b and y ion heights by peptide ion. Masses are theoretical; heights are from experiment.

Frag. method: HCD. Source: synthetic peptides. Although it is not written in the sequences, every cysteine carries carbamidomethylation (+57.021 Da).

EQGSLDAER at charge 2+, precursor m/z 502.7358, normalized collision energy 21
(175.119, 0.19) = y1+
(258.108, 0.22) = b2+
(304.162, 0.17) = y2+
(374.185, 0.03) = y7++
(375.199, 0.32) = y3+
(438.215, 0.07) = y8++
(490.226, 1.00) = y4+
(603.310, 0.81) = y5+
(690.342, 0.18) = y6+
(747.363, 0.99) = y7+

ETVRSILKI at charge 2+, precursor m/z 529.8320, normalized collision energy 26
(132.102, 0.06) = y1+
(231.098, 0.01) = b2+
(260.197, 0.24) = y2+
(343.695, 0.02) = b6++
(373.281, 0.04) = y3+
(400.237, 0.01) = b7++
(464.285, 0.12) = b8++
(465.311, 0.03) = y8++
(486.267, 0.02) = b4+
(573.299, 0.01) = b5+
(573.397, 0.01) = y5+
(686.383, 0.19) = b6+
(729.498, 0.01) = y6+
(799.467, 1.00) = b7+
(828.567, 0.02) = y7+
(927.562, 0.10) = b8+

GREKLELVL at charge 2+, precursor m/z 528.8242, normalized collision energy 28
(132.102, 0.04) = y1+
(214.130, 0.01) = b2+
(231.170, 0.16) = y2+
(292.679, 0.02) = b5++
(343.172, 0.01) = b3+
(344.254, 0.01) = y3+
(357.201, 0.06) = b6++
(413.743, 0.48) = b7++
(463.277, 1.00) = b8++
(471.267, 0.05) = b4+
(473.297, 0.01) = y4+
(584.352, 0.08) = b5+
(713.394, 0.20) = b6+
(826.478, 0.24) = b7+
(843.519, 0.01) = y7+
(925.547, 0.04) = b8+

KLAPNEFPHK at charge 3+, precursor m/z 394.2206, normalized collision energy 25
(147.113, 0.08) = y1+
(191.116, 0.08) = y3++
(205.642, 0.01) = b4++
(242.186, 0.04) = b2+
(262.663, 0.02) = b5++
(264.650, 0.13) = y4++
(284.172, 0.26) = y2+
(313.223, 0.35) = b3+
(327.184, 0.04) = b6++
(329.171, 0.01) = y5++
(381.224, 1.00) = y3+
(386.193, 0.02) = y6++
(400.719, 0.01) = b7++
(410.276, 0.13) = b4+
(434.719, 0.56) = y7++
(470.238, 0.17) = y8++
(524.319, 0.24) = b5+
(526.780, 0.06) = y9++
(528.293, 0.22) = y4+
(653.362, 0.38) = b6+
(657.336, 0.15) = y5+
(771.378, 0.07) = y6+
(800.430, 0.03) = b7+
(868.431, 0.07) = y7+
(897.483, 0.01) = b8+
(939.468, 0.01) = y8+

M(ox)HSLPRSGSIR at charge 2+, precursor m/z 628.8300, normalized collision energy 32
(175.119, 1.00) = y1+
(285.102, 0.38) = b2+
(372.134, 0.16) = b3+
(386.725, 0.10) = y7++
(443.267, 0.14) = y8++
(485.218, 0.14) = b4+
(485.232, 0.14) = b9++
(486.783, 0.11) = y9++
(519.289, 0.17) = y5+
(772.442, 0.12) = y7+
(1082.541, 0.21) = b10+